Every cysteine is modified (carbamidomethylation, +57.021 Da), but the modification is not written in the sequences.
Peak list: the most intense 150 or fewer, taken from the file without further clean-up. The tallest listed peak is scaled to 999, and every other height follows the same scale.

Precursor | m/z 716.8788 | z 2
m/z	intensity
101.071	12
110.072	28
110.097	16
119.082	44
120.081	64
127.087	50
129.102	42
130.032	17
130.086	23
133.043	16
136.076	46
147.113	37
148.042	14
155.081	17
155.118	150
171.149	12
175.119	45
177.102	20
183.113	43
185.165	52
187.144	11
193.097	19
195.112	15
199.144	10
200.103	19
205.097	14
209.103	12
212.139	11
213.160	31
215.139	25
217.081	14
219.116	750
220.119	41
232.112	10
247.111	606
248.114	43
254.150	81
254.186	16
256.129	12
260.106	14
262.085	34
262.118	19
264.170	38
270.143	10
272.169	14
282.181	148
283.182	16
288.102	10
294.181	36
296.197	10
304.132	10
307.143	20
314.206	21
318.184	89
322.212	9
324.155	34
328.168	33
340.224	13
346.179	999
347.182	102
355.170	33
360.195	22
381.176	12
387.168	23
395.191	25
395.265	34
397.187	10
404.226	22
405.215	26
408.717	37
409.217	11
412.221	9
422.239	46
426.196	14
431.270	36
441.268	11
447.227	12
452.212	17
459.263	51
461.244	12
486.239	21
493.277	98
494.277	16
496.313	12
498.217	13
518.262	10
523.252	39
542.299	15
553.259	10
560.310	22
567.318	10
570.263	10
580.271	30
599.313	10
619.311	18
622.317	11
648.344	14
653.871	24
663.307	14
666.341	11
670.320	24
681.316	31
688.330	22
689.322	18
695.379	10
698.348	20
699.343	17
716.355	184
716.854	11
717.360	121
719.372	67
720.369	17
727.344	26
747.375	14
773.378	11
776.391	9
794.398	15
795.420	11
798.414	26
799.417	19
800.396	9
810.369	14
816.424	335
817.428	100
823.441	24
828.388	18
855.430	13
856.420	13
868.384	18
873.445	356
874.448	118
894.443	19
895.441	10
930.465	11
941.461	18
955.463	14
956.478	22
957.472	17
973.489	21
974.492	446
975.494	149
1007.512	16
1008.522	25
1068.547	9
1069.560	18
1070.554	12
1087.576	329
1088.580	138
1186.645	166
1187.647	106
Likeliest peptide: M(+15.99)VVITGPPEAQFK
Probability correct: 99%
PTMs: oxidation on M1; Chemical formula: C65H105N15O19S; Precursor error: -0.1 ppm; Backbone bonds with an ion: 11 of 12; Species: Mus musculus; Precursor neutral mass: 1431.743 Da
Fragment ions:
immonium Q	101.071
immonium F	120.081
int(GP-CO)	127.087
y1-H2O	129.102
y1-NH3	130.086
y1	147.113
int(GP)	155.081
int(VV-CO)	171.149
b2-CH4SO	183.113
int(VI-CO)	185.165
int(IT-CO)	187.144
int(PP)	195.112
int(VV)	199.144
int(AQ)	200.103
int(VI)	213.160
int(IT)	215.139
a2	219.116
a2 13C	220.119
b2	247.111
b2 13C	248.114
int(TGP)	256.129
b3-CH4SO	282.181
b3-CH4SO 13C	283.182
y2	294.181
int(VIT-H2O)	296.197
int(VIT)	314.206
a3	318.184
int(PPE)	324.155
b3-H2O	328.168
b3	346.179
b3 13C	347.182
int(GPPE)	381.176
int(PPEA)	395.191
b4-CH4SO	395.265
y3-H2O	404.226
y3-NH3	405.215
y7^2+	408.717
y7^2+ 13C	409.217
y3	422.239
int(PEAQ)	426.196
a4	431.270
b4	459.263
y4	493.277
y4 13C	494.277
b5-CH4SO	496.313
int(PPEAQ)	523.252
b5-H2O	542.299
b5	560.310
y5	622.317
int(PPEAQF)	670.320
y6	719.372
y6 13C	720.369
y7-H2O	798.414
y7-H2O 13C	799.417
y7	816.424
y7 13C	817.428
y8-H2O	855.430
y8-NH3	856.420
y8	873.445
y8 13C	874.448
y9-H2O	956.478
y9	974.492
y9 13C	975.494
y10-H2O	1069.560
y10-H2O 13C	1070.554
y10	1087.576
y10 13C	1088.580
y11	1186.645
y11 13C	1187.647

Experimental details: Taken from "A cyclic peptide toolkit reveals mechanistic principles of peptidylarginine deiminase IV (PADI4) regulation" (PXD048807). The sample was obtained from Mus musculus. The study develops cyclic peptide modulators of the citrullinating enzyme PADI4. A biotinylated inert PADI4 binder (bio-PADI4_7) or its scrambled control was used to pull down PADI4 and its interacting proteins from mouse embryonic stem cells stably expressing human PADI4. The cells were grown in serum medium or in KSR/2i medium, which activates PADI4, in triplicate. Conditions of this sample: strain: E14 mouse embryonic stem cells; material: cell lysate; genotype: stable expression of human PADI4; extract: cyclic peptide pull-down. The proteins underwent trypsin digestion. Measured on Q Exactive (HCD).